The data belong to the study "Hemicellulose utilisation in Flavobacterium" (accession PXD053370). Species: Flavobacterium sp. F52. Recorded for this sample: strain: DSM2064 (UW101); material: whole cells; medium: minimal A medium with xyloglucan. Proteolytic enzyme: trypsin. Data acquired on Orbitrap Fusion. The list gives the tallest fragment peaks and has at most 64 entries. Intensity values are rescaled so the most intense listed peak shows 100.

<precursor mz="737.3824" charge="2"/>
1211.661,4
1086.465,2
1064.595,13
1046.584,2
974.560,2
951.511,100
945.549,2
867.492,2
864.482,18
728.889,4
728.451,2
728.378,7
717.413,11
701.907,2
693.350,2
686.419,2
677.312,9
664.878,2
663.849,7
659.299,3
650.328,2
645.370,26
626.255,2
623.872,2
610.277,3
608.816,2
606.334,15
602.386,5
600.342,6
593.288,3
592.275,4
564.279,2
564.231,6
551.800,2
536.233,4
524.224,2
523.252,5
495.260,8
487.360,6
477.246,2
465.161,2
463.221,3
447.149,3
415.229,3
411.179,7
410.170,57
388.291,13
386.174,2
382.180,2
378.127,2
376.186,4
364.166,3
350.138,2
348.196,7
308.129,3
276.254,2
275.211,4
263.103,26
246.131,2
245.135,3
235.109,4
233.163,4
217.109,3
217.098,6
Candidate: FDFISFDDVIKK (50%); alternatively FDFISFDDVLKK (50%)
Ion assignments (top candidate): 235.11 [a2] | 263.10 [b2] | 275.21 [y2] | 376.19 [int DFI] | 378.13 [int FDD] | 382.18 [a3] | 388.29 [y3] | 410.17 [b3] | 463.22 [int DFIS] | 465.16 [int SFDD] | 487.36 [y4] | 495.26 [a4] | 523.25 [b4] | 592.28 [b5-H2O] | 602.39 [y5] | 606.33 [y10 2+] | 663.85 [y11 2+] | 717.41 [y6] | 728.38 [p-H2O 2+] | 864.48 [y7] | 951.51 [y8] | 1046.58 [y9-H2O] | 1064.60 [y9] | 1086.47 [b9] | 1211.66 [y10]